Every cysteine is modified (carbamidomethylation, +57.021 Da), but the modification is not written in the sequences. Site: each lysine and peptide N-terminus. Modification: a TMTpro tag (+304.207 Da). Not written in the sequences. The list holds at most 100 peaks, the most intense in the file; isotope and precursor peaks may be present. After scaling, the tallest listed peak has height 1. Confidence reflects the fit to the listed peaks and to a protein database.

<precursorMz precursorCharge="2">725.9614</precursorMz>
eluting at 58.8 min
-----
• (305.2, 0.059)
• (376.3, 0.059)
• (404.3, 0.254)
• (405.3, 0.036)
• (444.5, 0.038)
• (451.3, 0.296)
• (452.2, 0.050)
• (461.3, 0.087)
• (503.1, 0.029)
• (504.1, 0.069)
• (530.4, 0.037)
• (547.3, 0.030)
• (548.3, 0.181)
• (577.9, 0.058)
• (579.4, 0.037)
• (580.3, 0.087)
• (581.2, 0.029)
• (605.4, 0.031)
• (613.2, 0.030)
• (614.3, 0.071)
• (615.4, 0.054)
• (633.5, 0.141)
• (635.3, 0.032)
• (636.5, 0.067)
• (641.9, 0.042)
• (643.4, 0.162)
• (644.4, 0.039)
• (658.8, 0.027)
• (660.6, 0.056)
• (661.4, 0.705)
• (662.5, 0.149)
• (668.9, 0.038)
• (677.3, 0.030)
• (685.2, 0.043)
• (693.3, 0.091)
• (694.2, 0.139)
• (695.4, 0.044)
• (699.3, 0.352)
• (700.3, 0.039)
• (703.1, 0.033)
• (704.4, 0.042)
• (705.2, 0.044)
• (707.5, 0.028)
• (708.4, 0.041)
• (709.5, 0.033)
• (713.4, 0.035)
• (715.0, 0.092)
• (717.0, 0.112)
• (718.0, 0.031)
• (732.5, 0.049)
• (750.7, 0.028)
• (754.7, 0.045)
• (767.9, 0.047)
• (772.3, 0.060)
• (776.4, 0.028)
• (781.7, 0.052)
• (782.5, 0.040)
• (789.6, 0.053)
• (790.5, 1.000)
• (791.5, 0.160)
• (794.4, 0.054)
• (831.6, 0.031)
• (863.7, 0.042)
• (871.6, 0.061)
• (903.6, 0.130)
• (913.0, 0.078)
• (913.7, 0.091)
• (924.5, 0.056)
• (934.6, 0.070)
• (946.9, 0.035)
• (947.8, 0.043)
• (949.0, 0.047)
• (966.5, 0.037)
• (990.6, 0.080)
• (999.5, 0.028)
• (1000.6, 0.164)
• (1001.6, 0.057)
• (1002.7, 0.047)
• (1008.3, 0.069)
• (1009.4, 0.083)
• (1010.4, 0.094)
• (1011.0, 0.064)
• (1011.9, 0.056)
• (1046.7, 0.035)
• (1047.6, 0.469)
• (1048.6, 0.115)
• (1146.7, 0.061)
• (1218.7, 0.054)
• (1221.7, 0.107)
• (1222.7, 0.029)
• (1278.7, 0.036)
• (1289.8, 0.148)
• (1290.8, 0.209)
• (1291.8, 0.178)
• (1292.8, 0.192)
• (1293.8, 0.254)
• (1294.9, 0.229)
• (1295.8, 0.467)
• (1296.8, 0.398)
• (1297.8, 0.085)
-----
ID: VGSLPLEK 0.99
Formula: C54[13C]14H117N11[15N]4O18; Mass error: +2.1 ppm; Explained intensity: 45%; Backbone bonds with an ion: 7 of 7; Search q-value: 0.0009; Protein: G protein-regulated inducer of neurite outgrowth 1 (GPRIN1, Q7Z2K8); Observed mass: 1449.908 Da; Residues the ladder does not order: none
Ion assignments:
* 376.3 = a1
* 404.3 = b1
* 405.3 = b1 M+1
* 451.3 = y1
* 452.2 = y1 M+1
* 461.3 = b2
* 530.4 = b3-H2O
* 548.3 = b3
* 580.3 = y2
* 581.2 = y2 M+1
* 633.5 = a4
* 643.4 = b4-H2O
* 644.4 = b4-H2O M+1
* 661.4 = b4
* 662.5 = b4 M+1
* 693.3 = y3
* 717.0 = parent-H2O++
* 790.5 = y4
* 791.5 = y4 M+1
* 871.6 = b6
* 903.6 = y5
* 990.6 = y6
* 1000.6 = b7
* 1001.6 = b7 M+1
* 1047.6 = y7
* 1048.6 = y7 M+1

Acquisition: Organism: Homo sapiens. Sample conditions: material: retina (macular punch inferior to fovea); mixed in multiplex: post-mortem interval 12 h and 18 h, 7 donors; fraction: high pH fraction 30% acetonitrile. Proteolysis was carried out with trypsin. Fragmentation was carried out by CID, with Orbitrap Eclipse as the instrument. Fragments were measured at unit resolution, so match them within 0.5 m/z.